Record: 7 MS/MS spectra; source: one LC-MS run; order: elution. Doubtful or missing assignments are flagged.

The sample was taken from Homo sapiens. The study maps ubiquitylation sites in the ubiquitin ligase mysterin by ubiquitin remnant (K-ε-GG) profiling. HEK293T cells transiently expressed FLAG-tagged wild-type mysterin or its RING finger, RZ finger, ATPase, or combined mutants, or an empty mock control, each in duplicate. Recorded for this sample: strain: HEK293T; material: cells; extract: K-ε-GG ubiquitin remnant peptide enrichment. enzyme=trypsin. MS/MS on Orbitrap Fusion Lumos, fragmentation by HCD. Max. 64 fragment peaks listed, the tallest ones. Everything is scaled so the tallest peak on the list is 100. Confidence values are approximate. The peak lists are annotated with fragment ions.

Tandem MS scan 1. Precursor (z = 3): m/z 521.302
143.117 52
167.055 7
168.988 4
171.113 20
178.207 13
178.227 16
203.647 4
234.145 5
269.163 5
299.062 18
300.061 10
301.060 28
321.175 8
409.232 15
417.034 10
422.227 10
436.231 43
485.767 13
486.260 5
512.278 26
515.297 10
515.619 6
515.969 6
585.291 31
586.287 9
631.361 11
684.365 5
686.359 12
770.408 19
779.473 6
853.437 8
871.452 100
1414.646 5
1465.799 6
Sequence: unknown
Precursor neutral mass: 1560.884 Da

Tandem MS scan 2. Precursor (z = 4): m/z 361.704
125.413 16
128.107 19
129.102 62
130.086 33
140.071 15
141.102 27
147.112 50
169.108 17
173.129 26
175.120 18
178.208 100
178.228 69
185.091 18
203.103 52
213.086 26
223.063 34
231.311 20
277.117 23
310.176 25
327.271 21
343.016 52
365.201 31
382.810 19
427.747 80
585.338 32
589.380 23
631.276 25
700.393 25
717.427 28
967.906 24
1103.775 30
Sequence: none found
Precursor neutral mass: 1442.787 Da

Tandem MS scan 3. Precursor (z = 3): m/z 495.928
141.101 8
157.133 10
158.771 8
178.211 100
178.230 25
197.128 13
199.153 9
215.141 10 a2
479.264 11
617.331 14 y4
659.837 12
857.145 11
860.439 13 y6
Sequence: ELAAQLNEEAK(gg)R - uncertain, 45%
Precursor neutral mass: 1484.762 Da

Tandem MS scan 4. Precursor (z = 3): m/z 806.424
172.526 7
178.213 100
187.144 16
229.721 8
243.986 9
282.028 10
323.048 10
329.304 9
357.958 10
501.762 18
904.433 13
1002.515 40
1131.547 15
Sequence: no confident match
Precursor neutral mass: 2416.250 Da

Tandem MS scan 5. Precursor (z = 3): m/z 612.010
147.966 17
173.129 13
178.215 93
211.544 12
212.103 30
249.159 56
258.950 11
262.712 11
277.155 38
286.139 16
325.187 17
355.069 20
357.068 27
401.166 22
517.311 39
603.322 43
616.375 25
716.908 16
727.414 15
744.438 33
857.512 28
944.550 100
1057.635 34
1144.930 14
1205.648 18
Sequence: no confident match
Precursor neutral mass: 1833.008 Da

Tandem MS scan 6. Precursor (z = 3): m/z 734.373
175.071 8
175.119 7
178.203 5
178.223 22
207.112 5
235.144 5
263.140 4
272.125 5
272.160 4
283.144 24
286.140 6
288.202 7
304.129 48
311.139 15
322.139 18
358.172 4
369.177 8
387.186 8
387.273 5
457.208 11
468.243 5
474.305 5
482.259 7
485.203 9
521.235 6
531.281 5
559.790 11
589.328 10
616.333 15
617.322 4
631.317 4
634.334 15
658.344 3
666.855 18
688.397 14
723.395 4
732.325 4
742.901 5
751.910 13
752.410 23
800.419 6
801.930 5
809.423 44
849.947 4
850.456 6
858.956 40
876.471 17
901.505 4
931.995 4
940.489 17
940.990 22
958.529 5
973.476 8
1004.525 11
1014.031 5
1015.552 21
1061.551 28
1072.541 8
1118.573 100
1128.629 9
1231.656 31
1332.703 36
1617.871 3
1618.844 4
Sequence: no confident match
Precursor neutral mass: 2200.097 Da

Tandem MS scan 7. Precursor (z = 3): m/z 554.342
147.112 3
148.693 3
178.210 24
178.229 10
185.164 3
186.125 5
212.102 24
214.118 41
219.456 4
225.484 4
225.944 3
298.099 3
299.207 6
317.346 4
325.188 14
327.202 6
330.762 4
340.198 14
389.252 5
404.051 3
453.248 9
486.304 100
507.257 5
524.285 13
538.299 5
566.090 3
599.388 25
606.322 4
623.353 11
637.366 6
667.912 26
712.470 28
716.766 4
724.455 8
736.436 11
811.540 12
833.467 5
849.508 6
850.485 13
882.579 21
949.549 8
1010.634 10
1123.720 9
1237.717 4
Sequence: unassigned
Precursor neutral mass: 1660.004 Da